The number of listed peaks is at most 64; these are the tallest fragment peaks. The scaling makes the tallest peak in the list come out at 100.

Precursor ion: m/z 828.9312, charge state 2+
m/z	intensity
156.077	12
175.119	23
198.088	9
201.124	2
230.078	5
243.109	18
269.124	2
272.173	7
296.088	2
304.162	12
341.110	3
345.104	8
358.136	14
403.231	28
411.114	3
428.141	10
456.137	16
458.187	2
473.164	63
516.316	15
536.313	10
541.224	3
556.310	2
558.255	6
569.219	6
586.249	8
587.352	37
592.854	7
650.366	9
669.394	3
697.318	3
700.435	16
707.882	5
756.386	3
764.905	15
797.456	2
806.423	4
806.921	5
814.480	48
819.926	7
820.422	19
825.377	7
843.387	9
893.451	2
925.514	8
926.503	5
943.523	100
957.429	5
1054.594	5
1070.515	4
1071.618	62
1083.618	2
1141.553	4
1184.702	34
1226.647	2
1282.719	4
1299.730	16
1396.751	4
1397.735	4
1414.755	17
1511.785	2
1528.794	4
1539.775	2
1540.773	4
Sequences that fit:
#1 [Carbamidomethyl]-ANDDLKENIAIVER, probability 0.70
Observed mass: 1655.848 Da
Labelled peaks: {"y1": 175.12, "y2": 304.16, "y3": 403.23, "y4": 516.32, "y5": 587.35, "y6": 700.44, "y7": 814.48, "y8": 943.52, "y9": 1071.62, "y9(2+)": 536.31, "y10": 1184.70, "y10(2+)": 592.85, "y11": 1299.73, "y11(2+)": 650.37, "y12": 1414.76, "y12(2+)": 707.88, "y13": 1528.79, "y13(2+)": 764.91, "b2": 243.11, "b3": 358.14, "b4": 473.16, "b5": 586.25, "b7": 843.39, "b8": 957.43, "b9": 1070.52, "b10": 1141.55, "y7-NH3": 797.46, "y8-H2O": 925.51, "y8-NH3": 926.50, "y9-NH3": 1054.59, "y12-H2O": 1396.75, "y12-NH3": 1397.74, "y13-NH3": 1511.79, "y13-NH3(2+)": 756.39, "b3-NH3": 341.11, "b4-NH3": 456.14, "b5-NH3": 569.22, "b6-NH3": 697.32, "b7-H2O": 825.38, "a5": 558.26, "p-H2O(2+)": 819.93, "p-NH3(2+)": 820.42, "int(ND)": 230.08, "int(NDD)": 345.10, "int(NDDL)": 458.19}

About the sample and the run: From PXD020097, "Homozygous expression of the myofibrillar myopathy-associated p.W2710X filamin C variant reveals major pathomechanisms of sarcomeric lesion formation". Taxonomy: Mus musculus. Proteolysis: trypsin. Spectra were acquired on Q Exactive.